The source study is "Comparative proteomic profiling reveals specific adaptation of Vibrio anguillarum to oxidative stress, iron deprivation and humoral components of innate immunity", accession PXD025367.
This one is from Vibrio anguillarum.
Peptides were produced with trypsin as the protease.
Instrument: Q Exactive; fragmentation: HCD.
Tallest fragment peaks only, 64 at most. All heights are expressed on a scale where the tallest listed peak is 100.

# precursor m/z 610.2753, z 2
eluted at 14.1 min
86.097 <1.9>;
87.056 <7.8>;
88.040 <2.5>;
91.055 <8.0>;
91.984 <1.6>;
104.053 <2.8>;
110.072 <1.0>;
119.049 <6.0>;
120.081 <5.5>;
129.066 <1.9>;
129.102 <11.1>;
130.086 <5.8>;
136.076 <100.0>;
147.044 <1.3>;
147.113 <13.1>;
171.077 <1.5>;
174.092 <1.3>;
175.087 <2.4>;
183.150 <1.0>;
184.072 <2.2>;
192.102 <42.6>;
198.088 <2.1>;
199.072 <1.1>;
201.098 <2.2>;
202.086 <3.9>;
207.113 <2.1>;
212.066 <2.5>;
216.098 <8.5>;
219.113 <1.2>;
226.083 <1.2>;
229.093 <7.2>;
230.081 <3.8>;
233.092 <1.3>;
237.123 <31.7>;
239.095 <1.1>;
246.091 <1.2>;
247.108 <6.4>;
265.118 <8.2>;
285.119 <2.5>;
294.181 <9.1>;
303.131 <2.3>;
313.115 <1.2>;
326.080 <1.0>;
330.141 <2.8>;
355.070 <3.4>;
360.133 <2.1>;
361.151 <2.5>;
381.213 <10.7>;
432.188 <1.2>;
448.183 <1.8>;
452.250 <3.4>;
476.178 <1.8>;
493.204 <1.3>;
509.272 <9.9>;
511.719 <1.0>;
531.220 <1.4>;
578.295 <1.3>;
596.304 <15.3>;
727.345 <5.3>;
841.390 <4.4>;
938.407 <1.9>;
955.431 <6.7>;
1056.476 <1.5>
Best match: YTNNMSGASFK
Confidence: 99%
Close rivals: none in contention
PTMs: none
Elemental formula: C52H78N14O18S
Error: +1.7 ppm
Bonds covered: 10 of 10
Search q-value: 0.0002
Measured neutral mass: 1218.536 Da
Explained peaks: immonium Y = 136.076, a2 = 237.123, y6 = 596.304, y1 = 147.113, y1-H2O = 129.102, y3 = 381.213, y5 = 509.272, y2 = 294.181, internal TN = 216.098, b2 = 265.118, immonium N = 87.056, internal NN = 229.093, y9 = 955.431, b2-H2O = 247.108, y1-NH3 = 130.086, immonium F = 120.081, y7 = 727.345, y8 = 841.390, y4 = 452.250, internal TNN = 330.141, immonium M = 104.053, b3-H2O = 361.151, internal SGAS = 303.131, internal NN-CO = 201.098, internal NNM = 360.133, internal TN-H2O = 198.088, internal GA = 129.066, y9-NH3 = 938.407, b4-NH3 = 476.178, y10 = 1056.476, y6-H2O = 578.295, b4 = 493.204, internal NM = 246.091